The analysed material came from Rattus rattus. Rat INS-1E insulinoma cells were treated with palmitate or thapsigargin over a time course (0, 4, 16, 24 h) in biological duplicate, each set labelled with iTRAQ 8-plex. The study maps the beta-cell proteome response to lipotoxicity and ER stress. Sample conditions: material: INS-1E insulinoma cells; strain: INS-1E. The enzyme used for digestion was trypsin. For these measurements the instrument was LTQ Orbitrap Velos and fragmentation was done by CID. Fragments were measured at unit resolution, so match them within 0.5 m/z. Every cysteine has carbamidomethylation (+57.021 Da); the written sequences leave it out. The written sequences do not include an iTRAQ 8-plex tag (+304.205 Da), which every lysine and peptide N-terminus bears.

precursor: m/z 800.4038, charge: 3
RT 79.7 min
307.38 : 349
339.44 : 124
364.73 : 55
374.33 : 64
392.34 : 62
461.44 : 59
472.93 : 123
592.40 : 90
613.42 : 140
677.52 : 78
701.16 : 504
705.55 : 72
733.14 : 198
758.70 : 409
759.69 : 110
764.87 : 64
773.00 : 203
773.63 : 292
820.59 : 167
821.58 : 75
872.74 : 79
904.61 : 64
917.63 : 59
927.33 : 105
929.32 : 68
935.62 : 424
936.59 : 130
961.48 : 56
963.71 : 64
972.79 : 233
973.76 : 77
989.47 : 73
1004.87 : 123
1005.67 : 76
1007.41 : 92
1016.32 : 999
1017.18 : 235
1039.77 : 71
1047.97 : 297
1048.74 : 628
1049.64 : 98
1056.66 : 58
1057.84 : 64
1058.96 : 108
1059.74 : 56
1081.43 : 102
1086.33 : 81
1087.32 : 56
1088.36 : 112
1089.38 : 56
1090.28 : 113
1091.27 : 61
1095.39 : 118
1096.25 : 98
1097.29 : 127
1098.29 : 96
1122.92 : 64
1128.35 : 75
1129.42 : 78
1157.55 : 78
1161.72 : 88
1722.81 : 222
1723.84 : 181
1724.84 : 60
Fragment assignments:
677.52: y5
339.44: y5++
733.14: y12++
1004.87: y17++
392.34: b1
592.40: b3
705.55: b4
820.59: b5
1048.74: b7
1161.72: b8
1722.81: b13
917.63: b6-H2O
935.62: b6 or b14++
821.58: b5 isotope
1049.64: b7 isotope
1723.84: b13 isotope
Interpretation: SSLLDDLLTESEDM[+15.9949]AQRR
Match probability: 99%
Modifications: oxidation on M14; Elemental formula: C91[13C]7H167N28[15N]O38S; Explained intensity: 28%; Backbone bonds with an ion: 8 of 17; Precursor neutral mass: 2398.190 Da; Stretches of unproven order: S2-L3, T9-D13, M14-R18